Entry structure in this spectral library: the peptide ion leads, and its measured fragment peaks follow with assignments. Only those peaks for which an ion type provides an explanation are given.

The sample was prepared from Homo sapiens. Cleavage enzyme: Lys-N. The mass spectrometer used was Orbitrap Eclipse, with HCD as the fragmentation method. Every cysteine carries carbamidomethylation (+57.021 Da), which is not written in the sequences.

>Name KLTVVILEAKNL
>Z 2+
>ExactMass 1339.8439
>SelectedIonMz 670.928
mz	height	Ion
132.102	264	y1
229.118	738	y2-NH3
242.187	530	b2
246.146	667	y2
300.191	385	int(TVV)
374.242	622	y3
413.278	373	int(LTVV)
414.304	426	a4
427.255	361	int(ILEA)
442.302	365	b4
445.276	999	y4
513.373	355	a5
541.371	635	b5
605.380	363	b11(2+)
654.457	826	b6
687.396	596	y6
767.551	496	b7
800.489	385	y7
896.580	985	b8
899.559	465	y8
967.608	980	b9
1082.653	381	y10-NH3
$$$$
Estimated probability: 99%